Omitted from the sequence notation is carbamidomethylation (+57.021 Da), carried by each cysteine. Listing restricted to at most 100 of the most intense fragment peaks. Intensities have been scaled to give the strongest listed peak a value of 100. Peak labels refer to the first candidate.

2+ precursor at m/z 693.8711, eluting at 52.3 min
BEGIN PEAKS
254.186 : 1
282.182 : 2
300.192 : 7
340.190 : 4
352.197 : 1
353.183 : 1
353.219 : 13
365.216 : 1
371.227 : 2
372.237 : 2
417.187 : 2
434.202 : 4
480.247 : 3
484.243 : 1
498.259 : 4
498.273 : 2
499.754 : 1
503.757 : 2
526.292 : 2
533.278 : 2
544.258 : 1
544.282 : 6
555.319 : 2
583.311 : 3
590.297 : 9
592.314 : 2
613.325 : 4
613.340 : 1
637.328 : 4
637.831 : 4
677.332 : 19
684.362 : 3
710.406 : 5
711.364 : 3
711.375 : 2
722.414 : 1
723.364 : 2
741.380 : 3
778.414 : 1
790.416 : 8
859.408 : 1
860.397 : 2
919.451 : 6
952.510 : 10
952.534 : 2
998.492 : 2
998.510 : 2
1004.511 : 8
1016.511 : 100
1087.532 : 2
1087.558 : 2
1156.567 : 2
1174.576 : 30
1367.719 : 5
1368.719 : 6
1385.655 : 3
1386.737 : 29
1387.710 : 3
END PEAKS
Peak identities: -
Assignment: not identified
Neutral mass: 1385.728 Da

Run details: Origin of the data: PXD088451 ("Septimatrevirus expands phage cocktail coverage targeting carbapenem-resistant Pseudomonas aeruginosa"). The digesting enzyme was trypsin. Spectrometer: timsTOF HT.